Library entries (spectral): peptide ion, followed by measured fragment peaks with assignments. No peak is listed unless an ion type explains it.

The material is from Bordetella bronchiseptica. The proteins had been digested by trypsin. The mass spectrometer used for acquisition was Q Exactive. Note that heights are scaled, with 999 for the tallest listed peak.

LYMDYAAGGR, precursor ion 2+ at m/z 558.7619
<pre>
101.072(62) int. AG-CO
104.053(66) imm(M)
112.088(78) imm(R-NH3)
129.066(41) int. AG
136.076(999) imm(Y)
158.093(57) y1-NH3
175.119(257) y1
235.109(37) int. YA
249.160(382) a2
272.135(38) y3-NH3
277.155(105) b2
360.199(56) y4
410.139(39) int. YMD
431.238(61) y5
594.303(192) y6
709.324(160) y7
840.368(282) y8
1003.441(46) y9
</pre>
Estimated probability: 99%

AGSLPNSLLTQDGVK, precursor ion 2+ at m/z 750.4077
<pre>
101.071(507) a2
129.066(323) b2
129.102(910) y1-H2O
130.087(253) y1-NH3
147.113(622) y1
198.088(674) b3-H2O
216.098(999) b3
299.135(184) int. PNS
303.203(248) y3
311.173(218) b4-H2O
412.218(158) int. SLPN
418.229(303) y4
647.339(469) y6
760.417(333) y7
873.504(206) y8
960.537(289) y9
1171.637(847) y11
</pre>
Estimated probability: 99%